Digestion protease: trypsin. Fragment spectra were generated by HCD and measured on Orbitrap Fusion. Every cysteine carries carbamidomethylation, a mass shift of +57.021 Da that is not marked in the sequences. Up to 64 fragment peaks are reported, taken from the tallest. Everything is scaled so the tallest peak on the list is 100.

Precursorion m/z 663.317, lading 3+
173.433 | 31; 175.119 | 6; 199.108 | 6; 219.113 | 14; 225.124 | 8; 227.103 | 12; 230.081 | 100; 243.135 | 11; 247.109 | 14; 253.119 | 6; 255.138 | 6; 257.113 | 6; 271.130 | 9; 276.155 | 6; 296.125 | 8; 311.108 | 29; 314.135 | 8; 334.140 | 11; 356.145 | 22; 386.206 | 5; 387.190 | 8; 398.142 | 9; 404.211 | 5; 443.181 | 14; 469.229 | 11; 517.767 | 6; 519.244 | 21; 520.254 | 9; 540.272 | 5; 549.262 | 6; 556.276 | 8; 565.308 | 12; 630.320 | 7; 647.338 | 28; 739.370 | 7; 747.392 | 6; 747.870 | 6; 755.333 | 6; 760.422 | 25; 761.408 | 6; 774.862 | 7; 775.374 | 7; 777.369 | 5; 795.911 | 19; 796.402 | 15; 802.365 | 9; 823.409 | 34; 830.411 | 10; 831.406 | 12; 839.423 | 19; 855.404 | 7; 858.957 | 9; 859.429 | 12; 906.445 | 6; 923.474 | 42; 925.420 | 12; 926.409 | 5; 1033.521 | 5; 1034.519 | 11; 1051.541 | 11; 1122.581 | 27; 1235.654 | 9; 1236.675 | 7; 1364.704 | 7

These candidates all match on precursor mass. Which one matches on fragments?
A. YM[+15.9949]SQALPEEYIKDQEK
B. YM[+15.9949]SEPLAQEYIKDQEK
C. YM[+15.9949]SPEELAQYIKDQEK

C, namely YM[+15.9949]SPEELAQYIKDQEK.

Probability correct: 99%
Fragment ions:
ion	m/z
y7	923.474
b2	311.108
y5	647.338
y9	1122.581
y6	760.422
internal PEE	356.145
y4	519.244
y13++	795.911
y14++	839.423
internal SPEE	443.181
b2-CH4SO	247.109
b3-CH4SO	334.140
y8-NH3	1034.519
y8	1051.541
internal PEEL	469.229
y14-H2O++	830.411
b7-CH4SO	802.365
y10	1235.654
b3	398.142
y3-NH3	387.190
internal SPE	314.135
internal SPE-H2O	296.125
y11	1364.704
y5-NH3	630.320
y8-NH3++	517.767
y7-NH3	906.445
y12++	747.392
y2	276.155
internal PEELA	540.272
y3	404.211
y8-H2O	1033.521
y3-H2O	386.206